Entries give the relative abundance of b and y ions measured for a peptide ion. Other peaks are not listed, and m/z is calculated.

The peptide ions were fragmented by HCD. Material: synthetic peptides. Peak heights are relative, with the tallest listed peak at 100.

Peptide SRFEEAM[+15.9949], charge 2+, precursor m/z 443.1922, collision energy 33
166.053: 87 <y1>
237.090: 19 <y2>
244.140: 13 <b2>
325.151: 2 <b5^2+>
391.209: 5 <b3>
520.251: 41 <b4>
649.294: 100 <b5>
720.331: 47 <b6>

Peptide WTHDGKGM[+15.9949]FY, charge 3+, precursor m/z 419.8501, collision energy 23
182.081: 100 <y1>
270.614: 2 <b4^2+>
288.134: 5 <b2>
329.150: 16 <y2>
363.172: 6 <b6^2+>
417.179: 2 <y7^2+>
425.193: 11 <b3>
465.200: 20 <b8^2+>
485.708: 9 <y8^2+>
536.232: 81 <y9^2+>
538.735: 92 <b9^2+>
540.220: 7 <b4>
597.242: 2 <b5>
718.323: 4 <y6>
725.337: 4 <b6>
833.350: 7 <y7>
929.393: 2 <b8>

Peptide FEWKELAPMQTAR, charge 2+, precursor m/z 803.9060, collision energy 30
175.119: 8 <y1>
246.156: 2 <y2>
277.118: 23 <b2>
347.204: 3 <y3>
463.198: 14 <b3>
475.262: 3 <y4>
572.811: 27 <y10^2+>
591.293: 6 <b4>
606.303: 3 <y5>
665.850: 28 <y11^2+>
703.356: 100 <y6>
720.335: 22 <b5>
730.372: 4 <y12^2+>
774.393: 75 <y7>
833.419: 14 <b6>
887.477: 69 <y8>
904.456: 15 <b7>
1016.519: 95 <y9>
1144.614: 27 <y10>
1330.694: 8 <y11>